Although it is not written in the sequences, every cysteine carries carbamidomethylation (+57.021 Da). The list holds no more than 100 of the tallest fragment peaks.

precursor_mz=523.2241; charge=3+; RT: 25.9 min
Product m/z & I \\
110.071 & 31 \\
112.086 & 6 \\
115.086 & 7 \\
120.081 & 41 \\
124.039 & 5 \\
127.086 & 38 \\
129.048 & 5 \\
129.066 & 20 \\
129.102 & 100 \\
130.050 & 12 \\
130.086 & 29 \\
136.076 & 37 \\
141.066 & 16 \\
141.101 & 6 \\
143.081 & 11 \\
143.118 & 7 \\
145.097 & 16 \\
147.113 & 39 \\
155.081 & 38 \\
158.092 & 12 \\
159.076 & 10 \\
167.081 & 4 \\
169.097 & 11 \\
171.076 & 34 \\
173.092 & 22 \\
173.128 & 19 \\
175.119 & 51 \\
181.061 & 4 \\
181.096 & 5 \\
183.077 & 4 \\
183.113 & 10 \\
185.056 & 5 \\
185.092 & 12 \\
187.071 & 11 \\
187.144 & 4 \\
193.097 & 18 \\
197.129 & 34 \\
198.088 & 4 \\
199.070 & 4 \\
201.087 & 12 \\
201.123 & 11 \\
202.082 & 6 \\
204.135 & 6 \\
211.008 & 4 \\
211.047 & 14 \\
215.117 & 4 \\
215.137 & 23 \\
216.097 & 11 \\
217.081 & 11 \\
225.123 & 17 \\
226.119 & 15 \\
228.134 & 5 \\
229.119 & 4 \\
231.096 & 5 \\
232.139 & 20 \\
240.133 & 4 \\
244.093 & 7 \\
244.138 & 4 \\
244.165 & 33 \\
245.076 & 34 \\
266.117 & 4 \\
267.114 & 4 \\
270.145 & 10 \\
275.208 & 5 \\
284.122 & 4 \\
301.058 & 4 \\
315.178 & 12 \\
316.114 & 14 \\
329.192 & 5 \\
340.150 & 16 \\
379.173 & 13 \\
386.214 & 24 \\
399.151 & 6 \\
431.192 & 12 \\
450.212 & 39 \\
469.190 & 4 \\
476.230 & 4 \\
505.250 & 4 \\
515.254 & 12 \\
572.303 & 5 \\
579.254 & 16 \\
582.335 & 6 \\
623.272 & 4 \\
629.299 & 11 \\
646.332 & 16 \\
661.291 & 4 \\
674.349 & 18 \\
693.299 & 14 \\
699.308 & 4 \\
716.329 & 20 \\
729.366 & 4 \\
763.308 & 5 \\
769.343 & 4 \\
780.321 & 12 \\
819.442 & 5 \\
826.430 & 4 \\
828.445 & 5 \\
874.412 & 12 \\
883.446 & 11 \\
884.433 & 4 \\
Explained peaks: imm R-17 = 112.086 | y1-17 = 158.092 | y1 = 175.119 | y2-17 = 215.117 | a2 = 215.137 | b2-18 = 225.123 | y2 = 232.139 | y3-64 = 315.178 | b3-18 = 340.150 | y3 = 379.173 | y4-64 = 386.214 | y4 = 450.212 | b4-18 = 469.190 | y5-64 = 515.254 | y5 = 579.254 | y6-64 = 629.299 | y6 = 693.299 | y7-64 = 716.329 | y7-17 = 763.308 | y7 = 780.321
Possible peptides:
1. ELDEATESNEAM(+15.99)GR (99%)
Modifications: oxidation on M12 | Calculated monoisotopic mass: 1566.6468 Da | Precursor error: +2.4 ppm | Share of listed intensity explained: 24% | Protein match: Myosin-11 (MYH11, P35749) | Location: 1906-1919 | Taxon: Homo sapiens | Measured neutral mass: 1566.650 Da | Residues the ladder does not order: E1-E7

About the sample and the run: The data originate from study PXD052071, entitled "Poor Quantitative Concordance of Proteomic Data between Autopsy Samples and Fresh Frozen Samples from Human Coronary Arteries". The sample was prepared from Homo sapiens. Experimental condition: material: left anterior descending coronary artery, distal segment. The protein sample was treated with trypsin for digestion. Acquisition details: instrument Q Exactive HF, fragmentation HCD.